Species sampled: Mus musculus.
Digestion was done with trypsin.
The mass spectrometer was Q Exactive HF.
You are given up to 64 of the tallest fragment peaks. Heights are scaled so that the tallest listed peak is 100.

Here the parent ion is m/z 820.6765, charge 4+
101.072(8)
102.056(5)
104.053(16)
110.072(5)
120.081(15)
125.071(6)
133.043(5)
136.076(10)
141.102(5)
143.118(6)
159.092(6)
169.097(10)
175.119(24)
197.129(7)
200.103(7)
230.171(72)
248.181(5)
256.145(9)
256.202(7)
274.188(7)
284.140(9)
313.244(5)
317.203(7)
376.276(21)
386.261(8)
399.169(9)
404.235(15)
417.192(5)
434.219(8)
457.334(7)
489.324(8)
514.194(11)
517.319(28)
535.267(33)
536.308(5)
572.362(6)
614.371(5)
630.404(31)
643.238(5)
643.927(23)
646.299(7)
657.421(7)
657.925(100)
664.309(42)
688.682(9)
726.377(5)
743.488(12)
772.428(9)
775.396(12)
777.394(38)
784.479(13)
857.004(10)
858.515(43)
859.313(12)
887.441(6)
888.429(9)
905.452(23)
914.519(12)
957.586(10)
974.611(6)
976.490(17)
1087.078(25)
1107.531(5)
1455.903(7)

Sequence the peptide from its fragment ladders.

The 4+ precursor ion, m/z 820.6765, has neutral mass 3278.677 Da.

y ladder, read from the C-terminal end, beginning with water plus a proton (19.018):
y1 175.119: +156.101 = R
y2 274.188: +99.069 = V
y3 434.219: +160.031 = C(+57.02)
y4 535.267: +101.048 = T
y5 664.309: +129.042 = E
y6 777.394: +113.085 = L/I
y7 905.452: +128.058 = Q
y8 976.490: +71.038 = A
y9 1107.531: +131.041 = M
From the last y ion to the intact peptide (MH+): 2172.15 = unidentified residues

b series, N-terminal residue first, counted from a proton (1.007):
b1 317.203: +316.196 = S with the terminal +229.16
b2 404.235: +87.032 = S
b3 517.319: +113.084 = L/I
b4 630.404: +113.085 = L/I
b5 743.488: +113.084 = L/I
b6 858.515: +115.027 = D
b7 957.586: +99.071 = V

From b 957.586, y 1107.531 and the neutral mass: 1215.57 = unidentified residues

Putting the steps together: [+229.1629]-SSLLLDV<1215.57>MAQLETC[+57.0215]VR. This is not a full sequence. Read L as L or I.

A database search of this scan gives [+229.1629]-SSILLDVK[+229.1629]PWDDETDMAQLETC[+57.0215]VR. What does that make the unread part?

1215.57 = K[+229.1629]PWDDETD (calculated 1215.561)
The peptide's calculated mass is 3278.657 Da.

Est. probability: 99%
Peak labels:
immonium Q	101.072
immonium E	102.056
immonium M	104.053
immonium C(cam)	133.043
immonium W	159.092
y1	175.119
AQ internal	200.103
whole tag	230.171
PW-CO internal	256.145
y2	274.188
PW internal	284.140
b1	317.203
PWD internal	399.169
b2	404.235
y3-NH3	417.192
y3	434.219
VK[+229.1629] internal	457.334
a3	489.324
PWDD internal	514.194
b3	517.319
y4	535.267
DVK[+229.1629] internal	572.362
b4	630.404
PWDDE internal	643.238
y5-H2O	646.299
b8++	657.925
y5	664.309
b5	743.488
y6	777.394
b11++	857.004
b6	858.515
y7-H2O	887.441
y7-NH3	888.429
y7	905.452
b12++	914.519
b7	957.586
y8	976.490
b15++	1087.078
y9	1107.531